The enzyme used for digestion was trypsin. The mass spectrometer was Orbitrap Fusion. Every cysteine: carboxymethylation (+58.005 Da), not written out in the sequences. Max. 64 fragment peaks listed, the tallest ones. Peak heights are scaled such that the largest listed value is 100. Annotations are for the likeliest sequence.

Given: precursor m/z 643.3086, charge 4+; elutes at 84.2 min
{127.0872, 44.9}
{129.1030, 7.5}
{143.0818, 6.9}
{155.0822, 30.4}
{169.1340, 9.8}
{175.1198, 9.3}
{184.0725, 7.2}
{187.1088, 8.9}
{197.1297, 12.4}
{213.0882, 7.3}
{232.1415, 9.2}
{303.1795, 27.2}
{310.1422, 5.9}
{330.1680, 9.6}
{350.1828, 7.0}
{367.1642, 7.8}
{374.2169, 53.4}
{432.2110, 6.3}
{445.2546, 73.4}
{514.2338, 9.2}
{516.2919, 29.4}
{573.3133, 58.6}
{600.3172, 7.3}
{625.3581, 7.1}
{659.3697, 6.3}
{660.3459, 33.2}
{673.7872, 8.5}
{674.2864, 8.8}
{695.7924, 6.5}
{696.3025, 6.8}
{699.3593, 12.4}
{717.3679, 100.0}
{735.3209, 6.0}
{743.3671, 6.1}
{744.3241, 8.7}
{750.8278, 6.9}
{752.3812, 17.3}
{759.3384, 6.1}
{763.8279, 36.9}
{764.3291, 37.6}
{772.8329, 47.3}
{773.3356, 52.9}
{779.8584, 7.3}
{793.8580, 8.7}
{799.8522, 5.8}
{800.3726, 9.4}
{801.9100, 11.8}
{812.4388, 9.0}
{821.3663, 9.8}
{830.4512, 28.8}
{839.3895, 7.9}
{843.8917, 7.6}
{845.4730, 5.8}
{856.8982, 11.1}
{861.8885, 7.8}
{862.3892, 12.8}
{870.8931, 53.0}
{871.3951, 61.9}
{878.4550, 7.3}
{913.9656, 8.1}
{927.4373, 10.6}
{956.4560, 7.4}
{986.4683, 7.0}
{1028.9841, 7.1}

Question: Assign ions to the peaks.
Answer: 175.1198 y1 +R; 232.1415 y2 +G; 303.1795 y3 +A; 374.2169 y4 +A; 445.2546 y5 +A; 516.2919 y6 +A; 573.3133 y7 +G; 660.3459 y8 +S; 717.3679 y9 +G; 830.4512 y10 +L; 155.0822 b2 +GP; 367.1642 b4 +PD; 514.2338 b5 +F; 673.7872 b12²⁺; 772.8329 b14²⁺ +PT; 821.3663 b15²⁺ +P; 870.8931 b16²⁺ +V; 927.4373 b17²⁺ +L; 699.3593 y9-H2O; 350.1828 y9-H2O²⁺; 812.4388 y10-H2O; 763.8279 b14-H2O²⁺; 861.8885 b16-H2O²⁺; 127.0872 a2; 143.0818 int. AA; 169.1340 int. PV-CO; 197.1297 int. PV; 213.0882 int. PD; 310.1422 int. PPD; 674.2864 b12²⁺ isotope; 764.3291 b14-H2O²⁺ isotope; 773.3356 b14²⁺ isotope; 862.3892 b16-H2O²⁺ isotope; 871.3951 b16²⁺ isotope

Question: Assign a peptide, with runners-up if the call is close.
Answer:
1) GPPDFSSDEEREPTPVLGSGAAAAGR (very high)

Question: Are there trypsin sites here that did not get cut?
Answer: Yes; the enzyme missed 1, after R11.

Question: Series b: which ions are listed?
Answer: b2, b4, b5, b12, b14, b15, b16 and b17.

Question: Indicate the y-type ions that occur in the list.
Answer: y1, y2, y3, y4, y5, y6, y7, y8, y9 and y10.